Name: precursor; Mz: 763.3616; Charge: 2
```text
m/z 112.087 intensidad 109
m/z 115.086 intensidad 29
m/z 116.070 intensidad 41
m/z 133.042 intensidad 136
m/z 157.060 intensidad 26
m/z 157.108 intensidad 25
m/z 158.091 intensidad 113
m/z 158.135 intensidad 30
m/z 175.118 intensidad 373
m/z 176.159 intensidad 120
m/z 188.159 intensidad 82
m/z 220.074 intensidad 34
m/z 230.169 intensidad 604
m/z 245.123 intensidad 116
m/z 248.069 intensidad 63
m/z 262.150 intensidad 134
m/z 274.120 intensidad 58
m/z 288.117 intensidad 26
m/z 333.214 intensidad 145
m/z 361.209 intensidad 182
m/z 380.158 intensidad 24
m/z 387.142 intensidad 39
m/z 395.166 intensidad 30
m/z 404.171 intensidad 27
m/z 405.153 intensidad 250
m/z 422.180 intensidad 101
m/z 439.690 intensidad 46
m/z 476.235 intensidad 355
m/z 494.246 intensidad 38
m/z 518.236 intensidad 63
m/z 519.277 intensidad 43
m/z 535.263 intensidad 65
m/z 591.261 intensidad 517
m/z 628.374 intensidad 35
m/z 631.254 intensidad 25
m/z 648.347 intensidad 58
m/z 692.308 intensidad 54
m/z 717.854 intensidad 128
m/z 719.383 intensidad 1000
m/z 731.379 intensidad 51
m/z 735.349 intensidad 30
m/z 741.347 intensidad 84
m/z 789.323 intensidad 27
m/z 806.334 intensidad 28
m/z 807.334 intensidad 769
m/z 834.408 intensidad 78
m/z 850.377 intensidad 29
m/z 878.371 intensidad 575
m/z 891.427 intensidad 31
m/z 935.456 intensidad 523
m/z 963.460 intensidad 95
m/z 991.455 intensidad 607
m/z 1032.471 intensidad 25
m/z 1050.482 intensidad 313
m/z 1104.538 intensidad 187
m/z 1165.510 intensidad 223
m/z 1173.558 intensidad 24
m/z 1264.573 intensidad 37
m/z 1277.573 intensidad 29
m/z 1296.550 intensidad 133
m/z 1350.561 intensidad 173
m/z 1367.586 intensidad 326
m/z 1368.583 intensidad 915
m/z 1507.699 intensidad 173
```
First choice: (+229.16)-MDDTDALIC(+57.02)SR
Assignment confidence: very strong
Lower-ranked matches: none
Mods: a TMT 6/10/11-plex tag on the N-terminus and carbamidomethylation on C9
Precursor mass error: -1.9 ppm
Backbone bonds with an ion: 10 of 10
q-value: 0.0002
Organism: Nematostella vectensis
Observed mass: 1524.709 Da
Order not shown by the fragments: none
Assigned peaks: 175.12 is y1, 262.15 is y2, 422.18 is y3, 535.26 is y4, 648.35 is y5, 719.38 is y6, 834.41 is y7, 935.46 is y8, 1050.48 is y9, 1165.51 is y10, 361.21 is b1, 476.24 is b2, 591.26 is b3, 692.31 is b4, 807.33 is b5, 878.37 is b6, 991.46 is b7, 1104.54 is b8, 1264.57 is b9, 157.11 is y1-H2O, 158.09 is y1-NH3, 245.12 is y2-NH3, 404.17 is y3-H2O, 405.15 is y3-NH3, 518.24 is y4-NH3, 1032.47 is y9-H2O, 789.32 is b5-H2O, 333.21 is a1, 850.38 is a6, 963.46 is a7, 220.07 is int(C(+57.02)S-CO), 248.07 is int(C(+57.02)S), 274.12 is int(IC(+57.02)), 288.12 is int(TDA), 112.09 is Imm-R-NH3, 133.04 is Imm-C(cam), 230.17 is tag ion

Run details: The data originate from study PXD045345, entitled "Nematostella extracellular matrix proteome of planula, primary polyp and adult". The sample derives from Nematostella vectensis. Experimental condition: material: decellularized mesoglea (extracellular matrix). Enzyme: trypsin. Source instrument: Q Exactive.